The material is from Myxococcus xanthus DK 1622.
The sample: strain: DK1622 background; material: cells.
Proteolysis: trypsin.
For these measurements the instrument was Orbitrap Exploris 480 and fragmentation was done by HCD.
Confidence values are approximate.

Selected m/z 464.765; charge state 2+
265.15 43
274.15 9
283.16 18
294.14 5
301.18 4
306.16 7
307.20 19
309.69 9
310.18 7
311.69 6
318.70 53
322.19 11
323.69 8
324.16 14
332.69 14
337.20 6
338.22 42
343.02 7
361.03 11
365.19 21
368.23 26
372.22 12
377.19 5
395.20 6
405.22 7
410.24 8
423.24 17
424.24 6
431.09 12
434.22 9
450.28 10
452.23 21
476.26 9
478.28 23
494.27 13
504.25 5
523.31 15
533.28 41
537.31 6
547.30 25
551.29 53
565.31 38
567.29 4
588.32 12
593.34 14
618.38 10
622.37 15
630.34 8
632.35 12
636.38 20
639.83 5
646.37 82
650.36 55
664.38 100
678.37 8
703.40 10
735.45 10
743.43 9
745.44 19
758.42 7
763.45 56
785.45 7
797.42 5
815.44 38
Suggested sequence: IGAVHSVVF (confidence 0.99)
Intensity explained: 49%; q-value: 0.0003; Order not fixed by the main ion series: A3-V4
Identified fragments: 265.15 is y2 | 274.15 is b6-H2O(2+) | 283.16 is b6(2+) | 323.69 is b7-H2O(2+) | 332.69 is b7(2+) | 365.19 is internal GAVH | 395.20 is internal AVHS | 423.24 is internal VHSV | 450.28 is a5 | 478.28 is b5 | 537.31 is a6 | 547.30 is b6-H2O | 565.31 is b6 | 588.32 is y5 | 636.38 is a7 | 646.37 is b7-H2O | 664.38 is b7 | 735.45 is a8 | 745.44 is b8-H2O | 758.42 is y7 | 763.45 is b8 | 797.42 is y8-H2O | 815.44 is y8